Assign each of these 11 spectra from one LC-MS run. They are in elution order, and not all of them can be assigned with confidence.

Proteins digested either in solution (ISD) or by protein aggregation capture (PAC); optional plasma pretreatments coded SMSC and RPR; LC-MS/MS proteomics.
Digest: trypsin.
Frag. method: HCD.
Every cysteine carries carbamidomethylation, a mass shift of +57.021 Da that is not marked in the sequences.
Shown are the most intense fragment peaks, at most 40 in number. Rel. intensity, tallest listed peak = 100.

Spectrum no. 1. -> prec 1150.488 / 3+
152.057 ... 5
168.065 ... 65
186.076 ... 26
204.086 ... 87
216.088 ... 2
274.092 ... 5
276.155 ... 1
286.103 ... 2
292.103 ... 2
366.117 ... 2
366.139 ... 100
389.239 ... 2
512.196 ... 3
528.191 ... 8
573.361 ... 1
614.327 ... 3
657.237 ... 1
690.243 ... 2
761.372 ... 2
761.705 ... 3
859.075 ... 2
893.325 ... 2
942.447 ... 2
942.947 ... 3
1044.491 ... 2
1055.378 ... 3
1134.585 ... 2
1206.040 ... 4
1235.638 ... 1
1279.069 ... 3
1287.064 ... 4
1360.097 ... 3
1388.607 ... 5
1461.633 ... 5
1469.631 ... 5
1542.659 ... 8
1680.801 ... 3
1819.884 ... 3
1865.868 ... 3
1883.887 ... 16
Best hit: ETNTTSQM(+15.99)QAALLEK carrying about 1769 Da of N-glycan of unsettled composition
Reliability: 90%
Marked peaks: 276.155: y2; 389.239: y3; 573.361: y5; 1134.585: y10; 1235.638: y11; 168.065: oxonium HexNAc-2H2O; 186.076: oxonium HexNAc-H2O; 204.086: oxonium HexNAc; 366.139: oxonium HexHexNAc; 512.196: oxonium HexHexNAcFuc; 528.191: oxonium Hex2HexNAc; 942.447: Y1 2+; 1206.040: Y4 2+; 1287.064: Y5 2+; 1680.801: Y0; 1883.887: Y1; 942.947: Y1 2+ 13C

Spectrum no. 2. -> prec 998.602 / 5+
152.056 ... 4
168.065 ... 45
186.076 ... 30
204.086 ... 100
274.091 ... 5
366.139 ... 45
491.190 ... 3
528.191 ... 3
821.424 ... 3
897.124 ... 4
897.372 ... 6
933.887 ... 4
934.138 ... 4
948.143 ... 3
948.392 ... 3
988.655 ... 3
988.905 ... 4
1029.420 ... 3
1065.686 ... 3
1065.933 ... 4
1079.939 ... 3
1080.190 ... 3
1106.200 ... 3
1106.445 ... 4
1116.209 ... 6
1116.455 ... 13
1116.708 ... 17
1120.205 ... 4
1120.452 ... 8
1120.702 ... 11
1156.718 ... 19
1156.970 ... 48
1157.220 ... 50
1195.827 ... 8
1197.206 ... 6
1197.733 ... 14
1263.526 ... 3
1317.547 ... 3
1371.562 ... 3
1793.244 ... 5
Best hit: not identified

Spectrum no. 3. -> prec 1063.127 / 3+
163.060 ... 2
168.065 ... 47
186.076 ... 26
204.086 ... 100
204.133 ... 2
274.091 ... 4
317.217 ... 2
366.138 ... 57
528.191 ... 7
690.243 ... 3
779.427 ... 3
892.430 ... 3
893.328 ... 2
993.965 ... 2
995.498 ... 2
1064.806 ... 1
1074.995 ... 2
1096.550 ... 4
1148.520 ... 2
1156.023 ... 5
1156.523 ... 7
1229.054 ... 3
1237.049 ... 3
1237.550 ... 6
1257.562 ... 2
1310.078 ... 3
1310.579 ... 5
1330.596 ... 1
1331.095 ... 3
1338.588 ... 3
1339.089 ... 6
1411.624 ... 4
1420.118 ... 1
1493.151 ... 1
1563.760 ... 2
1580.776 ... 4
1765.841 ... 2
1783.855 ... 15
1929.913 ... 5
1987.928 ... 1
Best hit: EAGNITTDGYEILGK carrying about 1607 Da of N-glycan of unsettled composition
Reliability: 90%
Marked peaks: 204.133: y2; 317.217: y3; 779.427: y7; 995.498: y9; 1096.550: y10; 168.065: oxonium HexNAc-2H2O; 186.076: oxonium HexNAc-H2O; 204.086: oxonium HexNAc; 366.138: oxonium HexHexNAc; 528.191: oxonium Hex2HexNAc; 892.430: Y1 2+; 993.965: Y2 2+; 1074.995: Y3 2+; 1156.023: Y4 2+; 1237.049: Y5 2+; 1580.776: Y0; 1783.855: Y1; 1929.913: Y1+Fuc; 1156.523: Y4 2+ 13C; 1237.550: Y5 2+ 13C

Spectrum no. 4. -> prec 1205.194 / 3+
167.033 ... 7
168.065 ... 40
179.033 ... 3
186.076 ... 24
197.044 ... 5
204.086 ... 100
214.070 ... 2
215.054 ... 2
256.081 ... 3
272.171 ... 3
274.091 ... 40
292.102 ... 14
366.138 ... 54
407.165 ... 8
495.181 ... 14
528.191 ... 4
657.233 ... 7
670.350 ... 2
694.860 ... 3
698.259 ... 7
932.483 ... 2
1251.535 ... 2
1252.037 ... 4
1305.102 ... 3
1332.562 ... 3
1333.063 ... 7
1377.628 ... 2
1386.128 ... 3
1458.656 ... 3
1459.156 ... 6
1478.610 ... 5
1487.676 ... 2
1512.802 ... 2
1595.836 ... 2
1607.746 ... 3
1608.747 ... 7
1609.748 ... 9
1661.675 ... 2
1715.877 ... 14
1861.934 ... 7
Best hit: unassigned

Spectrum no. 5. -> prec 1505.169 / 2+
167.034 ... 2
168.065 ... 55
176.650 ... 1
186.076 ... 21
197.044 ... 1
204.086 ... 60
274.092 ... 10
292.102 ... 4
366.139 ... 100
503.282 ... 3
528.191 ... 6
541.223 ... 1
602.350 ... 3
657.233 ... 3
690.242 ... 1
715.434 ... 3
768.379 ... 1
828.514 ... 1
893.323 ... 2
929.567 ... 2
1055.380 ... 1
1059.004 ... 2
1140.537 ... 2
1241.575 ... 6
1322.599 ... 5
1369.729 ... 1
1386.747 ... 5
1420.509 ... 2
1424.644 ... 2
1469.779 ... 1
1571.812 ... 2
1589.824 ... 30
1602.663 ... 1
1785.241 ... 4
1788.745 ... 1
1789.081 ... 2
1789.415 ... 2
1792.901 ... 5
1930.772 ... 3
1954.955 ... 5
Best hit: EVNDTLLVNELK plus an N-glycan near 1623 Da; its composition is open
Reliability: 90%
Marked peaks: 503.282: y4; 602.350: y5; 715.434: y6; 828.514: y7; 929.567: y8; 541.223: b5-H2O; 768.379: b7-NH3; 168.065: oxonium HexNAc-2H2O; 186.076: oxonium HexNAc-H2O; 204.086: oxonium HexNAc; 366.139: oxonium HexHexNAc; 528.191: oxonium Hex2HexNAc; 1059.004: Y4 2+; 1386.747: Y0; 1589.824: Y1; 1792.901: Y2; 1954.955: Y3

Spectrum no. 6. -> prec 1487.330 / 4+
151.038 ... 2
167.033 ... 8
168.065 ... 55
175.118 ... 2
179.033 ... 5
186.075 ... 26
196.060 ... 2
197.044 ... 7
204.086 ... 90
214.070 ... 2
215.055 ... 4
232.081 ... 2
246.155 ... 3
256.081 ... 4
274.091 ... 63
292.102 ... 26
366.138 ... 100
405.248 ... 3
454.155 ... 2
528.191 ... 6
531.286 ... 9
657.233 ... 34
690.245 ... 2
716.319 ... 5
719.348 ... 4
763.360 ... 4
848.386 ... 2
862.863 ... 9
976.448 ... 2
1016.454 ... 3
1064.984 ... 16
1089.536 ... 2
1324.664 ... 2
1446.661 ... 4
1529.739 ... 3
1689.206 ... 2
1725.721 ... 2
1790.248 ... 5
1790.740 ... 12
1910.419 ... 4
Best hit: unidentified

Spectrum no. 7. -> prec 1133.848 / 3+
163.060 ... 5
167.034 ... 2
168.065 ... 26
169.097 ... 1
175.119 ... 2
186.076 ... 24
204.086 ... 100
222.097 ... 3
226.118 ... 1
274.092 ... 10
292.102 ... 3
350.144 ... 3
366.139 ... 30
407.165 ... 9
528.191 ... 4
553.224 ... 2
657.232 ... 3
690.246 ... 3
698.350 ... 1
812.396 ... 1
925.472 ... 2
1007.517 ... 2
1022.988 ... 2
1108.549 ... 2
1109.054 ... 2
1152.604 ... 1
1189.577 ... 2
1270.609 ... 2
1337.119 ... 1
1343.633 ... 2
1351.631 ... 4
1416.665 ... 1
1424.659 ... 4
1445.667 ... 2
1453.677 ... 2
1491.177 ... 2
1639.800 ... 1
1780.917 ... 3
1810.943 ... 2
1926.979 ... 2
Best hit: LN(+1589.57)DTTLQVLNTWYTK
Reliability: 90%
Mods: an N-glycan of composition HexNAc4Hex3NeuAc1 on N2
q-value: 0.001
Stretches of unproven order: L1-L6, Q7-V8, T11-K15
Marked peaks: 698.350: y5; 812.396: y6; 925.472: y7; 1152.604: y9; 1007.517: y8-NH3; 168.065: oxonium HexNAc-2H2O; 186.076: oxonium HexNAc-H2O; 204.086: oxonium HexNAc; 274.092: oxonium NeuAc-H2O; 292.102: oxonium NeuAc; 366.139: oxonium HexHexNAc; 528.191: oxonium Hex2HexNAc; 657.232: oxonium HexHexNAcNeuAc; 1108.549: Y2 2+; 1189.577: Y3 2+; 1270.609: Y4 2+; 1351.631: Y5 2+; 1109.054: Y2 2+ 13C

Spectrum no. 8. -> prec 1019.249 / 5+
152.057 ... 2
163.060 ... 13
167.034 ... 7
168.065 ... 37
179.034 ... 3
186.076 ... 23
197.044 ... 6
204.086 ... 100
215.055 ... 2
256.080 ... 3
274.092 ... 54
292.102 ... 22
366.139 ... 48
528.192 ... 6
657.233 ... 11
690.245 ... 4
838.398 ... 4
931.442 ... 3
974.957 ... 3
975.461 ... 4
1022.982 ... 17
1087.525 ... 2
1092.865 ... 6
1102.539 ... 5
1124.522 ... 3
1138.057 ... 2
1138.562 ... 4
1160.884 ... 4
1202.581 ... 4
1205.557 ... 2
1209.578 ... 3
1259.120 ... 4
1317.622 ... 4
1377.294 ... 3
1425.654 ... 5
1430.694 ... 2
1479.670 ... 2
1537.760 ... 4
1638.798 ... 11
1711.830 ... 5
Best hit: VN(+2018.71)GTWLQAGVVSWGEGCAQPNRPGIYTR
Reliability: 90%
Mods: an N-glycan of composition HexNAc3Hex6Fuc1NeuAc1 on N2
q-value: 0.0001
Stretches of unproven order: V1-N2, G3-Q7, G9-V11, G14-R28
Marked peaks: 838.398: y15 2+; 931.442: y16 2+; 974.957: y17 2+; 1102.539: y20 2+; 1138.057: y21 2+; 1430.694: y26 2+; 168.065: oxonium HexNAc-2H2O; 186.076: oxonium HexNAc-H2O; 204.086: oxonium HexNAc; 274.092: oxonium NeuAc-H2O; 292.102: oxonium NeuAc; 366.139: oxonium HexHexNAc; 528.192: oxonium Hex2HexNAc; 657.233: oxonium HexHexNAcNeuAc; 1092.865: Y1 3+; 1638.798: Y1 2+; 1711.830: Y1+Fuc 2+; 975.461: y17 2+ 13C; 1138.562: y21 2+ 13C

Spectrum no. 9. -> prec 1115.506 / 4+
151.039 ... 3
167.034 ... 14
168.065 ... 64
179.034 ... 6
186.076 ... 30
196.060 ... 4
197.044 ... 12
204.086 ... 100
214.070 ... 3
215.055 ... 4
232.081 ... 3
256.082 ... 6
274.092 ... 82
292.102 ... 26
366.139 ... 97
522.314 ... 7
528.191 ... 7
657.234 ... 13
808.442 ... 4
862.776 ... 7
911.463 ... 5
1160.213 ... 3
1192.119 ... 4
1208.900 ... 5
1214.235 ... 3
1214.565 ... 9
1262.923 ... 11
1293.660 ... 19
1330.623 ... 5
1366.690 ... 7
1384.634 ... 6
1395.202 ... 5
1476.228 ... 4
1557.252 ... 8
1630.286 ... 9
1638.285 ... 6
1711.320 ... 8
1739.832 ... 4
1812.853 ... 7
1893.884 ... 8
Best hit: unassigned

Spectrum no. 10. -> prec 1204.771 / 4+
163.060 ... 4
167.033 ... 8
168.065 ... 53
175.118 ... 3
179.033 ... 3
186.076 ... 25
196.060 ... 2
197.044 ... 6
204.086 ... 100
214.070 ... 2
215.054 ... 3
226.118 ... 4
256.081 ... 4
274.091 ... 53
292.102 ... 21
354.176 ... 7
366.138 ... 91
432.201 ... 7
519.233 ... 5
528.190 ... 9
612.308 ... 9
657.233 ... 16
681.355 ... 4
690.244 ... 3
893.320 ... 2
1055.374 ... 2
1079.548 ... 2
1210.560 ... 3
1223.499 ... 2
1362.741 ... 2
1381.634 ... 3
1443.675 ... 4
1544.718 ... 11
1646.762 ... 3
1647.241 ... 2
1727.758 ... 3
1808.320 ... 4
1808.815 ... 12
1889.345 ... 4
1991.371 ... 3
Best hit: VDIPQQPMGIIAVANDTNSCELSPCR plus an N-glycan near 1931 Da; its composition is open
Reliability: 90%
Marked peaks: 175.118: y1; 432.201: y3; 519.233: y4; 681.355: b6; 1079.548: b10; 1362.741: b13; 168.065: oxonium HexNAc-2H2O; 186.076: oxonium HexNAc-H2O; 204.086: oxonium HexNAc; 366.138: oxonium HexHexNAc; 528.190: oxonium Hex2HexNAc; 1544.718: Y1 2+; 1808.320: Y4 2+; 1889.345: Y5 2+; 226.118: int PQ; 354.176: int PQQ; 1808.815: Y4 2+ 13C

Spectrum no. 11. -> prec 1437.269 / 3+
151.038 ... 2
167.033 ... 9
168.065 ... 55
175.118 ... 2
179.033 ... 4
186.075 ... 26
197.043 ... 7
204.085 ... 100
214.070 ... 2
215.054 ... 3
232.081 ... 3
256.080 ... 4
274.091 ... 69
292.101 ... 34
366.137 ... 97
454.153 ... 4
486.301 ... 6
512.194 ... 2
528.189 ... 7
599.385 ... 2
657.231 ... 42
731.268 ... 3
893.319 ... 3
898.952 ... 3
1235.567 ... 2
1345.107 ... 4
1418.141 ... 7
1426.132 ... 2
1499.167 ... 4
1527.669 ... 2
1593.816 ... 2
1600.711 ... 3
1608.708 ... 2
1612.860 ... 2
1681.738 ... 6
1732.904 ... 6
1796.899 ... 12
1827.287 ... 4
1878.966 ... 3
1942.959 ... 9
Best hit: M(+15.99)IEN(+2715.96)GSLSFLPTLR
Reliability: 90%
Mods: oxidation on M1 and an N-glycan of composition HexNAc5Hex6Fuc1NeuAc2 on N4
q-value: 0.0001
Stretches of unproven order: M1-F9, P11-L13
Marked peaks: 175.118: y1; 486.301: y4; 599.385: y5; 168.065: oxonium HexNAc-2H2O; 186.075: oxonium HexNAc-H2O; 204.085: oxonium HexNAc; 274.091: oxonium NeuAc-H2O; 292.101: oxonium NeuAc; 366.137: oxonium HexHexNAc; 512.194: oxonium HexHexNAcFuc; 528.189: oxonium Hex2HexNAc; 657.231: oxonium HexHexNAcNeuAc; 898.952: Y1 2+; 1593.816: Y0; 1796.899: Y1; 1942.959: Y1+Fuc